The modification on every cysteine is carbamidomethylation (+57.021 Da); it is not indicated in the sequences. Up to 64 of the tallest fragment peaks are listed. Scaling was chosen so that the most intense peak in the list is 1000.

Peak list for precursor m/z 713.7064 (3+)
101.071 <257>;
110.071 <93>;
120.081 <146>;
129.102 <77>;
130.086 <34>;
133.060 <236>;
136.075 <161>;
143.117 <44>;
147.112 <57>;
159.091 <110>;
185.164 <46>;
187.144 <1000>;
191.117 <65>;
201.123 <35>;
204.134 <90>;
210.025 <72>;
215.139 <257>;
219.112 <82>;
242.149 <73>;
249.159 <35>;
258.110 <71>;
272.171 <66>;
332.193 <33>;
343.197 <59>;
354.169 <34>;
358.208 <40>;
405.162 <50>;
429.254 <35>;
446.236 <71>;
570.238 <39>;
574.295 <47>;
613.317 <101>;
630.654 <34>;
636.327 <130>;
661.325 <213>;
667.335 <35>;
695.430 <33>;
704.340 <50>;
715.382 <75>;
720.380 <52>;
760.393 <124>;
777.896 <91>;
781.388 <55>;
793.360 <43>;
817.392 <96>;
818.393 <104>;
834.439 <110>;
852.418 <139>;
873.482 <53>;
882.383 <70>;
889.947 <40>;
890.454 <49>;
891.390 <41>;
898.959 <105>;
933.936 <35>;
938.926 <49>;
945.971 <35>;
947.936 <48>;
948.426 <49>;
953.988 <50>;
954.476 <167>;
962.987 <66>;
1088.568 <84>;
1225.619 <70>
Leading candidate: TLQELDTIHSQIVSQNQGK
Match confidence: 0.99
PTMs: none
Chemical formula: C90H151N27O33
Theoretical neutral mass: 2138.0968 Da
Matched intensity: 60%
Bonds covered: 15 of 18
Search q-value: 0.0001
Residues the ladder does not order: T1-L2, T7-I8, S10-Q11
What each peak is: 187.144 (a_2), 101.071 (Imm-Q), 215.139 (b_2), 661.325 (y_6), 954.476 (y_17-NH3^2+), 760.393 (y_7), 834.439 (y_15^2+), 898.959 (y_16^2+), 613.317 (y_11^2+), 110.071 (Imm-H), 777.896 (y_14^2+), 204.134 (y_2), 1088.568 (y_10), 129.102 (y_1-H2O), 242.149 (int(LQ)), 258.110 (int(QE)), 446.236 (y_4), 1225.619 (y_11), 962.987 (y_17^2+), 343.197 (b_3), 147.112 (y_1), 873.482 (y_8), 720.380 (y_13^2+), 953.988 (y_17-H2O^2+), 890.454 (y_16-NH3^2+), 574.295 (y_5), 889.947 (y_16-H2O^2+), 130.086 (y_1-NH3), 332.193 (y_3)

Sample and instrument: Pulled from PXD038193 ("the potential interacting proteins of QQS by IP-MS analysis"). Origin (species): Arabidopsis thaliana. Sample details: material: anthers; time: flower stage 12-15; genotype: QQS overexpression (35S:QQS-GFP); extract: anti-GFP immunoprecipitation. The sample was digested using trypsin. Mass spectrometer: LTQ. Fragmentation method: HCD.